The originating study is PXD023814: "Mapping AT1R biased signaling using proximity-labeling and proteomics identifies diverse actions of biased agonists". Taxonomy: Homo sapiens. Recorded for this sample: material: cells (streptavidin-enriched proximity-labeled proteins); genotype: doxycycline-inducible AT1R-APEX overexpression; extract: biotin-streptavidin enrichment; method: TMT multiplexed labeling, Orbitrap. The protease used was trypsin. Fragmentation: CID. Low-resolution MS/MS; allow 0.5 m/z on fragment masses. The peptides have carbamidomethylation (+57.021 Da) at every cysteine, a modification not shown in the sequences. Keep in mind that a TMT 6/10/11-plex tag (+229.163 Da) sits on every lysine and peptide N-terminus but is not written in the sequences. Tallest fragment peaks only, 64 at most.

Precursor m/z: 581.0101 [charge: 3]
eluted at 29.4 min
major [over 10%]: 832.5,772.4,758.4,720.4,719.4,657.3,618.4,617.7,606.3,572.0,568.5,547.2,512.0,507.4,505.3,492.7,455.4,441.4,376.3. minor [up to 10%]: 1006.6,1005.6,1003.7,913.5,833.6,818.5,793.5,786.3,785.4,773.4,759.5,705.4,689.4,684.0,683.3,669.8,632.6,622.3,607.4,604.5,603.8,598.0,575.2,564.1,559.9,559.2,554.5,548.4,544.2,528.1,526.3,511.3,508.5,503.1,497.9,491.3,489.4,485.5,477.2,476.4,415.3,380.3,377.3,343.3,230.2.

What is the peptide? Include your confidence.
#1 TSEPQHLLVMK (confidence 0.99)

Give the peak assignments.
  512.0 b7++
  455.4 b6++
  568.5 b8++
  719.4 y4
  606.3 y3
  507.4 y2
  617.7 b9++
  376.3 y1
  772.4 b5
  547.2 b3
  720.4 y4 13C
  832.5 y5
  485.5 y6++
  508.5 y2 13C
  598.0 y8++
  607.4 y3 13C
  773.4 b5 13C
  833.6 y5 13C
  377.3 y1 13C

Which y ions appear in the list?
y1, y2, y3, y4, y5, y6 and y8.

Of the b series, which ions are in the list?
b3, b5, b6, b7, b8 and b9.

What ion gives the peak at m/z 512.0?
Peak m/z 512.0 -> b7++: the first 7 residues (TSEPQHL), charge 2+.